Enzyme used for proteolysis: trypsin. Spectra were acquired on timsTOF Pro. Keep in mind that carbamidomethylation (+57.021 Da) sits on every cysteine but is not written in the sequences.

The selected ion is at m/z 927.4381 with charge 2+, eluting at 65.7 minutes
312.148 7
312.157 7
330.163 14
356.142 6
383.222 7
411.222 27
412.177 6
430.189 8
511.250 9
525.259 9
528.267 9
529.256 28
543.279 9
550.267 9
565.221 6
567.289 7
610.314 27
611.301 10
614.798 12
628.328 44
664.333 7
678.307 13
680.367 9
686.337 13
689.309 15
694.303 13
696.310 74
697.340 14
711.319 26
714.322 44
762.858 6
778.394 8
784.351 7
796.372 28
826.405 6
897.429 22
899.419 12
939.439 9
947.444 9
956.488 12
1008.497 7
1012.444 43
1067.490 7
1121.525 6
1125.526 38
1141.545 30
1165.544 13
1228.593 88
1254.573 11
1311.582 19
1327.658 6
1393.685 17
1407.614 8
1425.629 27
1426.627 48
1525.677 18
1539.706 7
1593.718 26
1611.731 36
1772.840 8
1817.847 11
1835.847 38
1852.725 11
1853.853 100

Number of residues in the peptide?
Length: 17 residues.

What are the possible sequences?
* ELSVNGELDTVM[Oxidation]NGGFR (99%)

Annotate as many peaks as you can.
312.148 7 n/a
312.157 7 b3-H2O+
330.163 14 b3+
356.142 6 n/a
383.222 7 n/a
411.222 27 b4-H2O+
412.177 6 n/a
430.189 8 n/a
511.250 9 n/a
525.259 9 b5-H2O+
528.267 9 n/a
529.256 28 n/a
543.279 9 b5+
550.267 9 y5+
565.221 6 n/a
567.289 7 n/a
610.314 27 n/a
611.301 10 n/a
614.798 12 n/a
628.328 44 n/a
664.333 7 n/a
678.307 13 n/a
680.367 9 n/a
686.337 13 n/a
689.309 15 n/a
694.303 13 n/a
696.310 74 n/a
697.340 14 n/a
711.319 26 b7-H2O+
714.322 44 n/a
762.858 6 y14++
778.394 8 n/a
784.351 7 n/a
796.372 28 y7+
826.405 6 n/a
897.429 22 y8+
899.419 12 n/a
939.439 9 b9-H2O+
947.444 9 n/a
956.488 12 n/a
1008.497 7 n/a
1012.444 43 y9+
1067.490 7 n/a
1121.525 6 n/a
1125.526 38 y10+
1141.545 30 n/a
1165.544 13 n/a
1228.593 88 n/a
1254.573 11 y11+
1311.582 19 y12+
1327.658 6 n/a
1393.685 17 n/a
1407.614 8 y13-H2O+
1425.629 27 y13+
1426.627 48 n/a
1525.677 18 n/a
1539.706 7 n/a
1593.718 26 y15-H2O+
1611.731 36 y15+
1772.840 8 n/a
1817.847 11 n/a
1835.847 38 n/a
1852.725 11 n/a
1853.853 100 prec+

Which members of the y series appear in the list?
y5, y7, y8, y9, y10, y11, y12, y13, y14 and y15.